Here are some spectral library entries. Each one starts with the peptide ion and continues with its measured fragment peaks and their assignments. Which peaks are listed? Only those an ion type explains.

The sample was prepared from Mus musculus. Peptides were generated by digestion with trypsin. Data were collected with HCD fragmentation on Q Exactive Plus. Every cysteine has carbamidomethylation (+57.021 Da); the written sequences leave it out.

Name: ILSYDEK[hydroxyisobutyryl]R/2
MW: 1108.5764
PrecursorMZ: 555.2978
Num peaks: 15
136.08 63 immonium Y
173.13 34 internal LS-CO
175.12 136 y1
199.18 454 a2
201.12 80 internal LS
227.18 120 b2
296.20 28 b3-H2O
372.23 44 y2-NH3
389.25 143 y2
518.29 189 y3
633.32 141 y4
796.39 168 y5
865.41 32 y6-H2O
883.42 999 y6
996.50 223 y7
Posterior probability: 90%

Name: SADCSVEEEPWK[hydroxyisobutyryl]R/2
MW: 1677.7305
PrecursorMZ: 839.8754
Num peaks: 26
131.08 191 a2
133.04 140 immonium C(cam)
159.08 231 b2
175.12 272 y1
230.06 48 internal CS-H2O
248.07 101 internal CS
274.10 248 b3
276.07 119 internal DC
372.22 89 y2-NH3
389.25 79 y2
434.13 47 b4
503.16 48 b5-H2O
521.17 48 b5
575.33 48 y3
655.36 160 y4-NH3
672.39 999 y4
783.42 66 y5-H2O
801.43 363 y5
912.46 62 y6-H2O
930.47 425 y6
1041.51 168 y7-H2O
1059.51 853 y7
1158.58 378 y8
1227.61 51 y9-H2O
1245.62 406 y9
1405.64 82 y10
Posterior probability: 90%

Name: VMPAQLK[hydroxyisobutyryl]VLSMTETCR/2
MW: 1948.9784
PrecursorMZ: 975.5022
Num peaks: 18
101.07 120 immonium Q
141.10 131 internal PA-CO
169.10 163 internal PA
175.12 188 y1
203.12 301 a2
297.16 953 internal PAQ
410.24 256 internal PAQL
436.20 153 y3
565.24 94 y4
624.37 258 internal PAQLK[hydroxyisobutyryl]
666.30 140 y5
797.33 190 y6
884.36 650 y7
997.45 999 y8
1096.51 919 y9
1310.64 594 y10
1423.73 295 y11
1551.80 146 y12
Posterior probability: 90%